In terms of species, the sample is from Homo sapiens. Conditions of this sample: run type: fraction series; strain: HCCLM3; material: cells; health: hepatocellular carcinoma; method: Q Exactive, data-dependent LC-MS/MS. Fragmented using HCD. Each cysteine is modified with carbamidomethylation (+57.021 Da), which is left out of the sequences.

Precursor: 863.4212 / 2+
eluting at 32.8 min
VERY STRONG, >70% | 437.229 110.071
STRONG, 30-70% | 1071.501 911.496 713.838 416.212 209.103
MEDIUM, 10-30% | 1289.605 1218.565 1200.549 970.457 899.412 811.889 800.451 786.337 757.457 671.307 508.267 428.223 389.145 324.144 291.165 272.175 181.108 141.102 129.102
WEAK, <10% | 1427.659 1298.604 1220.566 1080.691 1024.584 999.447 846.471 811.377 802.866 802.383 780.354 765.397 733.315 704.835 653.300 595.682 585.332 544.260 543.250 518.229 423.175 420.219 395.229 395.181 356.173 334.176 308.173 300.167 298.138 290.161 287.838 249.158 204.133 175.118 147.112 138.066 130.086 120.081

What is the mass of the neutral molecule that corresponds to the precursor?
The neutral mass is 1724.828 Da, from (m/z − 1.00728) × 2.

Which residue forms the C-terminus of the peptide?
It is lysine (K).

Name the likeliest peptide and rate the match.
* IWHAFTALDQDHSGK - 99%

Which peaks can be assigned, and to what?
110.071: imm(H)
120.081: imm(F)
129.102: y1-H2O
130.086: y1-NH3
147.112: y1
181.108: int. HA-CO
204.133: y2
209.103: int. HA
272.175: a2
291.165: y3
300.167: b2
324.144: int. WH
356.173: int. HAF
395.181: int. WHA
428.223: y4
437.229: b3
508.267: b4
543.250: y5
653.300: y6-H2O
671.307: y6
704.835: y13-H2O 2+
713.838: y13 2+
786.337: y7
899.412: y8
970.457: y9
1071.501: y10
1200.549: y11-H2O
1218.565: y11
1289.605: y12
1298.604: b11

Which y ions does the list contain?
y1, y2, y3, y4, y5, y6, y7, y8, y9, y10, y11, y12 and y13.